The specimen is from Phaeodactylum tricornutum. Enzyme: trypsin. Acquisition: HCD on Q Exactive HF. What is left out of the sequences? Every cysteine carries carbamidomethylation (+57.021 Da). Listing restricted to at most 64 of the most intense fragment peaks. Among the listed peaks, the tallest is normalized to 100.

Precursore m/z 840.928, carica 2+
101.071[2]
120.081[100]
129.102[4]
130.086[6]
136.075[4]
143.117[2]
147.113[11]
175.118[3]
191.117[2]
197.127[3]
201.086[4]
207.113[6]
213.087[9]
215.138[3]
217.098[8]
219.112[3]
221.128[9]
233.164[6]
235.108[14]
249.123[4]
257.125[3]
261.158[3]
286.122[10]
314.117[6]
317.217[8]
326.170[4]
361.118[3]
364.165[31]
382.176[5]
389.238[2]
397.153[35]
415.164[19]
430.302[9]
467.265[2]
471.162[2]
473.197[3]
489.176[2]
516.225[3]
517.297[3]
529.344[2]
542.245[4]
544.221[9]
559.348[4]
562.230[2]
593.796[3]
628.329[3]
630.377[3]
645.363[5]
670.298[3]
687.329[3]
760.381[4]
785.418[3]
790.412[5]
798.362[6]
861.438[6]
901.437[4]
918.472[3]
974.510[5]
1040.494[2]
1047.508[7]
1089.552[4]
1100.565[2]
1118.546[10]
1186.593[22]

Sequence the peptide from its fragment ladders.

Precursor m/z 840.928 at 2+ works out to 1679.841 Da neutral mass.

y ladder from the C-terminus, baseline water + proton = 19.018:
y1 147.113: +128.095 = K
y3 389.238: +242.125 = a gap, perhaps E + L/I, or K + N
y4 517.297: +128.059 = Q
y5 645.363: +128.066 = Q
y6 760.381: +115.018 = D
y7 861.438: +101.057 = T
y8 974.510: +113.072 = L/I
y9 1089.552: +115.042 = D
y10 1186.593: +97.041 = P
Beyond the last y ion, up to the whole peptide (MH+): 494.26 = an unresolved gap

Here is the b series, read from the N-terminus and starting from a proton (1.007):
b2 235.108: +234.101 = a gap, perhaps A + Y, or F + S, or H + P
b3 382.176: +147.068 = F

Joining the ladders at b 382.176 and y 1186.593: 113.09 = L/I

These singly charged ions give only part of the sequence: (234.101 Da)FLPDLTDQQ(242.125 Da)K. Mass does not tell L from I, so L stands for either.

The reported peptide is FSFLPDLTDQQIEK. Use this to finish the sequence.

FS weighs 234.100, for the gap of 234.101.
IE weighs 242.127, for the gap of 242.125.
Calculated mass 1679.841 Da; observed 1679.841 Da.

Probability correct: 99%
Fragment annotation:
120.081  imm F
364.165  b3-H2O
1186.593  y10
235.108  b2
147.113  y1
213.087  internal PD
217.098  b2-H2O
207.113  a2
233.164  internal FL-CO
130.086  y1-NH3
861.438  y7
382.176  b3
974.510  y8
645.363  y5
129.102  y1-H2O
1089.552  y9
760.381  y6
542.245  internal PDLTD
326.170  internal LPD
628.329  y5-NH3
517.297  y4
593.796  y10++
197.127  internal LT-H2O
261.158  internal FL
473.197  internal TDQQ
215.138  internal LT
257.125  internal QQ
101.071  imm Q
389.238  y3